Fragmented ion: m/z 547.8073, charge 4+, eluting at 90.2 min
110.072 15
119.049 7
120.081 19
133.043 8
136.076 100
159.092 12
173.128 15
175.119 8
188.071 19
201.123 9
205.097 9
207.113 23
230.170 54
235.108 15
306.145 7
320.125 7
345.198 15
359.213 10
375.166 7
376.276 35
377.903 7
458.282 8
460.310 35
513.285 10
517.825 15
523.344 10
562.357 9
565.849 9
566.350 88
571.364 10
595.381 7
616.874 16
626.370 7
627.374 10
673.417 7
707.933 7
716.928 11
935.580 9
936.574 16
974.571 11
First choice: YAASSYLSLTPDK[+229.1629]WK[+229.1629]
Estimated confidence: confident
Modified residues: a TMT 6/10/11-plex tag on K13 and a TMT 6/10/11-plex tag on K15 | Chemical formula: C97[13C]8H160N20[15N]2O28 | Share of listed intensity explained: 68% | Bonds covered: 10 of 14 | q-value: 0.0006 | Measured neutral mass: 2187.200 Da | Order not shown by the fragments: Y1-A2, S4-L7
Labelled peaks: 376.28 [y1] | 562.36 [y2] | 460.31 [y3++] | 517.83 [y4++] | 566.35 [y5++] | 377.90 [y5+++] | 616.87 [y6++] | 673.42 [y7++] | 716.93 [y8++] | 235.11 [b2] | 306.15 [b3] | 707.93 [y8-H2O++] | 375.17 [b4-H2O] | 207.11 [a2] | 173.13 [int. LS-CO] | 201.12 [int. LS] | 136.08 [imm Y] | 159.09 [imm W] | 230.17 [intact tag]

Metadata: Biological source: Canis lupus familiaris. The sample: material: cerebrospinal fluid. The sample was digested using trypsin. Instrument of acquisition: Q Exactive Plus.